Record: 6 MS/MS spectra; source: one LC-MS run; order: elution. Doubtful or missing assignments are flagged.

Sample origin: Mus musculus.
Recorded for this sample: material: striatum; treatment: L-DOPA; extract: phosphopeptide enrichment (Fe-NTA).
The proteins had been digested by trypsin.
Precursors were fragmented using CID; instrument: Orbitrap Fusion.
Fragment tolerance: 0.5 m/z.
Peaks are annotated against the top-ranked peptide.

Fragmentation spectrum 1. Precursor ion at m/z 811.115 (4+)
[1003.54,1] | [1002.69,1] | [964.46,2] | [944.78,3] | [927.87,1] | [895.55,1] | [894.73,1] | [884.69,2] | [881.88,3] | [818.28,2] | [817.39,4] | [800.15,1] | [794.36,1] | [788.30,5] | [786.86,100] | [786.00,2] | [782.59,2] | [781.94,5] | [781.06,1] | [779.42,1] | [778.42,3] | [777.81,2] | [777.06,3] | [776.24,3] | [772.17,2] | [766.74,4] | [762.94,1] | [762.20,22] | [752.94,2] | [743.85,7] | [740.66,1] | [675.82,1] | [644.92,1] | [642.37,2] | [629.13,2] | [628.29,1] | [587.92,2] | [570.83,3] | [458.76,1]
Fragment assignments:
m/z 570.83: y7^2
m/z 752.94: b10^2
m/z 786.86: p-98^4
m/z 881.88: b12^2
m/z 944.78: b14-98^2
Candidate sequences:
- [+229.1629]-EK[+229.1629]AEEEGGSEEEGS[+79.9663]DRS[+79.9663]PQESK[+229.1629]: tentative, 40%
- [+229.1629]-EK[+229.1629]AEEEGGSEEEGS[+79.9663]DRSPQES[+79.9663]K[+229.1629]: doubtful, 25%
- [+229.1629]-EK[+229.1629]AEEEGGSEEEGSDRS[+79.9663]PQES[+79.9663]K[+229.1629]: doubtful, 15%
- [+229.1629]-EK[+229.1629]AEEEGGS[+79.9663]EEEGSDRS[+79.9663]PQESK[+229.1629]: doubtful, 5%
Localization is not certain.

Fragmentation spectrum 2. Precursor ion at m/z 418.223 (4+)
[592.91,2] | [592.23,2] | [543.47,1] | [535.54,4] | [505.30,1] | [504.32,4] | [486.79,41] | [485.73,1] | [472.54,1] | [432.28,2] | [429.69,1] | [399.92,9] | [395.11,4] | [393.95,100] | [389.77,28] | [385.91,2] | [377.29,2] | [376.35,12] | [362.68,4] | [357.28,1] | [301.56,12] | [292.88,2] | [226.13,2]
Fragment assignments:
m/z 301.56: y3^2
m/z 376.35: y1
m/z 377.29: y1+i
m/z 393.95: p-98^4
m/z 504.32: y2
m/z 505.30: y2+i
Candidate sequences:
- [+229.1629]-TTHYGS[+79.9663]LPQK[+229.1629]: fairly confident, 90%
- [+229.1629]-TTHY[+79.9663]GSLPQK[+229.1629]: doubtful, 10%
Localization is not certain.

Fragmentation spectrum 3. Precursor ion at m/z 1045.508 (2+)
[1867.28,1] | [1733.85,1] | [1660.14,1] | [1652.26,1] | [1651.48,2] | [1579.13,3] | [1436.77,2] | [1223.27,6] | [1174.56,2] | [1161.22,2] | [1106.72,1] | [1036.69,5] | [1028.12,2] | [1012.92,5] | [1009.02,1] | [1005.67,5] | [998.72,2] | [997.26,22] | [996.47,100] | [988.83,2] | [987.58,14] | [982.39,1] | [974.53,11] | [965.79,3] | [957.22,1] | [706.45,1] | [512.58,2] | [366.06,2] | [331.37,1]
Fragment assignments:
m/z 706.45: y6
m/z 982.39: b7-18
m/z 996.47: p-98^2
m/z 1036.69: p-18^2
m/z 1174.56: y10-17
Candidate sequences:
- [+229.1629]-RTS[+79.9663]MGGTQQQFVEGVR: tentative, 40%
- [+229.1629]-RT[+79.9663]SMGGTQQQFVEGVR: doubtful, 20%
- other: tentative, 40%
Localization is not certain.

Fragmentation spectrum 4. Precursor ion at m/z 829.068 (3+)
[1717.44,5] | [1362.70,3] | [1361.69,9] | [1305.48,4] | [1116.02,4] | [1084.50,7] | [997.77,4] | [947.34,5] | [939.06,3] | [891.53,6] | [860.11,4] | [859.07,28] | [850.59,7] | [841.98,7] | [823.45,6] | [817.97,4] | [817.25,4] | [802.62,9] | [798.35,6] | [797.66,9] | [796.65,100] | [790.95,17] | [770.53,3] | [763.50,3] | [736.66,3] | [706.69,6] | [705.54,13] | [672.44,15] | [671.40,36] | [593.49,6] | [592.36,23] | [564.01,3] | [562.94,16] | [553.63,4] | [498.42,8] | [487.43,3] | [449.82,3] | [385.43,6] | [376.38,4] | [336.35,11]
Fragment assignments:
m/z 336.35: b4-98^2
m/z 376.38: y1
m/z 487.43: y2-18
m/z 498.42: b6^2
m/z 562.94: b7^2
m/z 592.36: y3
m/z 593.49: y3+i
m/z 671.40: b4-98
m/z 672.44: b4-98+i
m/z 705.54: y4
m/z 706.69: y4+i
m/z 796.65: p-98^3
m/z 841.98: b13-98^2
m/z 859.07: y13^2
m/z 947.34: b14^2
m/z 997.77: y6
m/z 1084.50: y7
m/z 1361.69: y10
m/z 1362.70: y10+i
Candidate sequences:
- [+229.1629]-TTRT[+79.9663]PEEGGYSYEISEK[+229.1629]: leaning, 70%
- [+229.1629]-TT[+79.9663]RTPEEGGYSYEISEK[+229.1629]: doubtful, 15%
- [+229.1629]-T[+79.9663]TRTPEEGGYSYEISEK[+229.1629]: doubtful, 15%
Localization is not certain.

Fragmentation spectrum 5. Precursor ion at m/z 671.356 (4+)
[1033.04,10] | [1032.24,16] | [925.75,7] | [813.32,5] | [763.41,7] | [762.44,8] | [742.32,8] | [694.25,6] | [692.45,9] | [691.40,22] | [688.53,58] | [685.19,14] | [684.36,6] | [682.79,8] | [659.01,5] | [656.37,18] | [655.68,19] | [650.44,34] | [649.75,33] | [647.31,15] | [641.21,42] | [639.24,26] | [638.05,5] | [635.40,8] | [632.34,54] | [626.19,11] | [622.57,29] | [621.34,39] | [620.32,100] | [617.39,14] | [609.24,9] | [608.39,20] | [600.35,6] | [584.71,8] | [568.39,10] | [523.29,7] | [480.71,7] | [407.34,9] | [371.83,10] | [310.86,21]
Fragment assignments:
m/z 310.86: y6^2
m/z 371.83: b6^2
m/z 407.34: b7^2
m/z 523.29: y5
m/z 600.35: b4
m/z 620.32: y6
m/z 621.34: y6+i
m/z 647.31: p-98^4
m/z 649.75: b9^2
m/z 691.40: y7
m/z 692.45: y7+i
m/z 742.32: b6
m/z 762.44: y8
m/z 813.32: b7
m/z 925.75: b14^2
m/z 1032.24: b17^2
Candidate sequences:
- [+229.1629]-DLAAAAAQK[+229.1629]S[+79.9663]PSAEAAAPPPGPR: fairly confident, 85%
- other: doubtful, 15%

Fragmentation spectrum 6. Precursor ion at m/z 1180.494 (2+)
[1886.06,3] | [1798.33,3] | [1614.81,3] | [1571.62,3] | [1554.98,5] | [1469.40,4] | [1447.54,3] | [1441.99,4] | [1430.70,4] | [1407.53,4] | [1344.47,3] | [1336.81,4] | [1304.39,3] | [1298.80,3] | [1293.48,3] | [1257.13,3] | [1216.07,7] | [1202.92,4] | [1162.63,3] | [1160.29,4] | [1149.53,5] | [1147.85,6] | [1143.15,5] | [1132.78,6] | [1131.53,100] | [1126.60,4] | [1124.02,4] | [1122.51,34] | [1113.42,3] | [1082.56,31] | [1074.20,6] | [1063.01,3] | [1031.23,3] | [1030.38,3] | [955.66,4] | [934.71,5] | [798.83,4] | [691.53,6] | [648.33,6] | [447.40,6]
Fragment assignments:
m/z 447.40: y2
m/z 648.33: b4
m/z 691.53: y4
m/z 1030.38: b7
m/z 1113.42: b8-98
m/z 1131.53: p-98^2
m/z 1149.53: y8
m/z 1407.53: b10-18
m/z 1571.62: b12-98
m/z 1614.81: y12-98
Candidate sequences:
- [+229.1629]-ESSDS[+79.9663]TNT[+79.9663]TIEDEDAK[+229.1629]: tentative, 55%
- [+229.1629]-ESSDS[+79.9663]T[+79.9663]NTTIEDEDAK[+229.1629]: doubtful, 20%
- [+229.1629]-ESSDST[+79.9663]NT[+79.9663]TIEDEDAK[+229.1629]: doubtful, 15%
Localization is not certain.